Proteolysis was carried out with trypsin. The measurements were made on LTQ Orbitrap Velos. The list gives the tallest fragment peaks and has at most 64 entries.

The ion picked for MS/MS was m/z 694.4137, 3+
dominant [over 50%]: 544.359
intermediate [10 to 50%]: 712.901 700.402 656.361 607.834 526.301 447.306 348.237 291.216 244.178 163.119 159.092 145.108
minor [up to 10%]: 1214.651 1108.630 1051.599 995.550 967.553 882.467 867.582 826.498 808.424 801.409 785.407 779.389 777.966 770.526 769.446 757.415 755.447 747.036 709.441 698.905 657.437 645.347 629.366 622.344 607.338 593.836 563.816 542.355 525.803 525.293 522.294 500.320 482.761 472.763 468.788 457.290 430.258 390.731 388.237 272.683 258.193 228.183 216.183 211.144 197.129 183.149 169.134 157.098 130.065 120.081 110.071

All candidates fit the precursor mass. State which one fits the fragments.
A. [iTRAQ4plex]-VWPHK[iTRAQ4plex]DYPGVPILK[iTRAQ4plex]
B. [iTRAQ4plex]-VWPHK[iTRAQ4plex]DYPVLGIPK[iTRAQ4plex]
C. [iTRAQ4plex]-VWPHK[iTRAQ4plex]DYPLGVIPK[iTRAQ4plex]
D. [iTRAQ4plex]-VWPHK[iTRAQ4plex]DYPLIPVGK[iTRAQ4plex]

Candidate D. How many b and y ions match? 14 for A, 14 for B, 16 for C and 21 for D.

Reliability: high, 99%
Peak assignments:
291.216 y1+
348.237 y2+
447.306 y3+
544.359 y4+
272.683 y4++
657.437 y5+
770.526 y6+
867.582 y7+
709.441 y10++
777.966 y11++
826.498 y12++
244.178 b1+
430.258 b2+
468.788 b5++
1051.599 b6+
526.301 b6++
1214.651 b7+
607.834 b7++
656.361 b8++
712.901 b9++
769.446 b10++
216.183 a1+
157.098 internal VG
169.134 internal PV-CO
183.149 internal PL-CO
197.129 internal PV
211.144 internal PL
525.293 internal HK[iTRAQ4plex]D
622.344 internal PHK[iTRAQ4plex]D
785.407 internal PHK[iTRAQ4plex]DY
882.467 internal PHK[iTRAQ4plex]DYP
110.071 immonium H
159.092 immonium W
145.108 whole tag